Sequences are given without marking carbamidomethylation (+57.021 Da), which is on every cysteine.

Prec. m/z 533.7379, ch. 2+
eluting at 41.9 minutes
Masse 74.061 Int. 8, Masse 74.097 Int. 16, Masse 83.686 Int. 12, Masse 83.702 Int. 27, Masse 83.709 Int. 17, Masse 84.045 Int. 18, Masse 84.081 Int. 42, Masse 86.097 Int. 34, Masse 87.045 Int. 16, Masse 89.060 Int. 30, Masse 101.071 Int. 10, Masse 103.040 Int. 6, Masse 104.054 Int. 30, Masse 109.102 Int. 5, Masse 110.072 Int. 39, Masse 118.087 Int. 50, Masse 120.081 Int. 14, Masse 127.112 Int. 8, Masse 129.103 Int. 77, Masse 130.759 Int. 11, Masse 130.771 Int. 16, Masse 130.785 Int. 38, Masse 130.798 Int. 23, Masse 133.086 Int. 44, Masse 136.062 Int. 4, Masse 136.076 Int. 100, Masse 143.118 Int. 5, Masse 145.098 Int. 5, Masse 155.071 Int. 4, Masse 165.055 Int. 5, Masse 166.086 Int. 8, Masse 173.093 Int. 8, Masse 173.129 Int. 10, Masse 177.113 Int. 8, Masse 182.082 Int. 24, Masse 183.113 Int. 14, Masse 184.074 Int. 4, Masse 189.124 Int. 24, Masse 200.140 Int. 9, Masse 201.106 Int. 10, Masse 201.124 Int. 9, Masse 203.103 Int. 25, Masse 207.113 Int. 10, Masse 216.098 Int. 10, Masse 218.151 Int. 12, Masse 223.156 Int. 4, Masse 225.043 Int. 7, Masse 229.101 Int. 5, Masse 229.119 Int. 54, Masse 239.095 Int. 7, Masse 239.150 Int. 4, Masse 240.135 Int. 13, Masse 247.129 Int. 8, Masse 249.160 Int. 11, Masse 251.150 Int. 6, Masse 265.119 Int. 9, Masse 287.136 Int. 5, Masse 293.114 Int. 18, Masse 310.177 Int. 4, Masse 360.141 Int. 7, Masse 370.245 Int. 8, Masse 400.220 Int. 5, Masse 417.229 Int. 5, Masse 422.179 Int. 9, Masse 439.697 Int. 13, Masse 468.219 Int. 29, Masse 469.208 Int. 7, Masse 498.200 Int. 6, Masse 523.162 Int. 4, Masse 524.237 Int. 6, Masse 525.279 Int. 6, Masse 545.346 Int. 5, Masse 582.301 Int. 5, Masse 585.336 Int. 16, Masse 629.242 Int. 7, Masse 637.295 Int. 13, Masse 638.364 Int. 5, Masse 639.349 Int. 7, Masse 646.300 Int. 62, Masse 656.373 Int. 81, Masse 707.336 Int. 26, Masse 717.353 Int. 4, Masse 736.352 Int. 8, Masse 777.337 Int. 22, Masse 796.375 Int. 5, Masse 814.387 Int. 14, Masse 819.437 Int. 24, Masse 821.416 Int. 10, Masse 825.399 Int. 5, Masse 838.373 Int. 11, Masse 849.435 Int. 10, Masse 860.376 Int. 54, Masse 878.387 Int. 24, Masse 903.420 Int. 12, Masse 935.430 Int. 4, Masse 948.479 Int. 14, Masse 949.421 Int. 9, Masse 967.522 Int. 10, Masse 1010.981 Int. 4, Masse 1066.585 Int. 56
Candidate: MPMGPDQKY
ID confidence: 99%
Close rivals: -
Formula: C46H71N11O14S2; Calculated monoisotopic mass: 1065.4623 Da; Matched intensity: 19%; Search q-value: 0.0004; Protein match: Nuclear receptor coactivator 3 (NCOA3, Q9Y6Q9); Position in protein: 1415-1423
Peaks accounted for: 182.082: y1 | 310.177: y2 | 707.336: y6 | 838.373: y7 | 935.430: y8 | 468.219: y8(2+) | 229.101: b2 | 360.141: b3 | 629.242: b6 | 201.106: a2 | 84.045: immonium Q-17 | 84.081: immonium K-17 | 101.071: immonium Q | 104.054: immonium M | 136.076: immonium Y
Apparently also in the isolation window: KQISQAYEV/2 at m/z 533.28, with 118.087: y1 | 247.129: y2 | 370.245: b3 | 585.336: b5 | 656.373: b6 | 819.437: b7 | 948.479: b8

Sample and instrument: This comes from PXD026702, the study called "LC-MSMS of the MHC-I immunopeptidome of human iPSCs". Sample origin: Homo sapiens. Sample details: strain: Fibro-iPSC; material: cells; treatment: interferon gamma; dose: 40 ng/mL; time: 72 hours; extract: MHC class I immunoprecipitation (W6/32). Protease digestion: not performed. MS/MS acquired on Q Exactive HF.